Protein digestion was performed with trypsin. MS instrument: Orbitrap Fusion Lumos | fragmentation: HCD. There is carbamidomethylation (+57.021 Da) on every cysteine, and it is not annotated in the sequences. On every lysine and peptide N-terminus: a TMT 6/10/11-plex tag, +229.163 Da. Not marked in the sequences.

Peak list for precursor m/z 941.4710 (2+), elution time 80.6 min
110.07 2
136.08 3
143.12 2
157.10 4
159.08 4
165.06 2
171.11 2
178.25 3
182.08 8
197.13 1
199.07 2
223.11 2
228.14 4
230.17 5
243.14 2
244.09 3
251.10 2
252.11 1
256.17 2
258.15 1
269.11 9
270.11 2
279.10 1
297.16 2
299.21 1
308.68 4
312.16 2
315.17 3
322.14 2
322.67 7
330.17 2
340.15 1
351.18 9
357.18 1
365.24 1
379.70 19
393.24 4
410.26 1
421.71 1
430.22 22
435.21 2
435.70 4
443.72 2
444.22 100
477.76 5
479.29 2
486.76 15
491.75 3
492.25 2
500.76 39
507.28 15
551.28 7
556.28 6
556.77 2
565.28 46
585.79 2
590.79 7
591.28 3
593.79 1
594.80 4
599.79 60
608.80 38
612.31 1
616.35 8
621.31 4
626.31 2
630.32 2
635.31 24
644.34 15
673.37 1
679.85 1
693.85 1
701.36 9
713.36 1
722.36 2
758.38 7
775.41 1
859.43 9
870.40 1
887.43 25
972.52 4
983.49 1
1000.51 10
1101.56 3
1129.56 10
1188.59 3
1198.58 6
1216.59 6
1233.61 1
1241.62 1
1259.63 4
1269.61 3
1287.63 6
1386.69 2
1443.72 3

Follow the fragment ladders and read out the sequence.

The precursor m/z of 941.4710 at charge 2+ translates to a neutral mass of 1880.927 Da.

y series, C-terminal residue first, counted from water plus a proton (19.018):
y1 182.08: +163.06 = Y
y2 269.11: +87.03 = S
y3 340.15: +71.04 = A
Going from the last y ion to the whole peptide (MH+): 1541.78 = an open gap

Start at 1.007 (a proton) and follow the b series from the N-terminus:
b1 393.24: +392.23 = Y with the terminal +229.16
b2 507.28: +114.04 = N
b3 644.34: +137.06 = H
b4 701.36: +57.02 = G
b5 758.38: +57.02 = G
b6 887.43: +129.05 = E
b7 1000.51: +113.08 = L/I
b8 1129.56: +129.05 = E
b9 1216.59: +87.03 = S
b10 1287.63: +71.04 = A
b11 1386.69: +99.06 = V
b12 1443.72: +57.03 = G

Joining the ladders at b 1443.72 and y 340.15: 99.07 = V

Answer: the peptide is YNHGGELESAVGVASY, with calculated mass 1880.911 Da. The masses do not tell L from I, so that choice is not read from the ladders.

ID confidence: 99%
Peak identities:
182.08 y(1)+ +Y
269.11 y(2)+ +S
340.15 y(3)+ +A
393.24 b(1)+ +Y
507.28 b(2)+ +N
644.34 b(3)+ +H
701.36 b(4)+ +G
758.38 b(5)+ +G
887.43 b(6)+ +E
1000.51 b(7)+ +L
1129.56 b(8)+ +E
565.28 b(8)++
1216.59 b(9)+ +S
608.80 b(9)++
1287.63 b(10)+ +A
1386.69 b(11)+ +V
693.85 b(11)++
1443.72 b(12)+ +G
722.36 b(12)++
251.10 y(2)-H2O+
322.14 y(3)-H2O+
870.40 b(6)-NH3+
983.49 b(7)-NH3+
556.28 b(8)-H2O++
556.77 b(8)-NH3++
1198.58 b(9)-H2O+
599.79 b(9)-H2O++
1269.61 b(10)-H2O+
635.31 b(10)-H2O++
713.36 b(12)-H2O++
365.24 a(1)+
479.29 a(2)+
616.35 a(3)+
673.37 a(4)+
859.43 a(6)+
972.52 a(7)+
1101.56 a(8)+
1188.59 a(9)+
1259.63 a(10)+
143.12 internal-AV-CO
157.10 internal-VG
159.08 internal-SA
171.11 internal-AV
228.14 internal-AVG
243.14 internal-EL
244.09 internal-GGE
252.11 internal-NH
256.17 internal-VGV
258.15 internal-SAV
312.16 internal-LES-H2O
315.17 internal-SAVG
330.17 internal-LES
357.18 internal-GGEL
110.07 immonium H
136.08 immonium Y
230.17 whole tag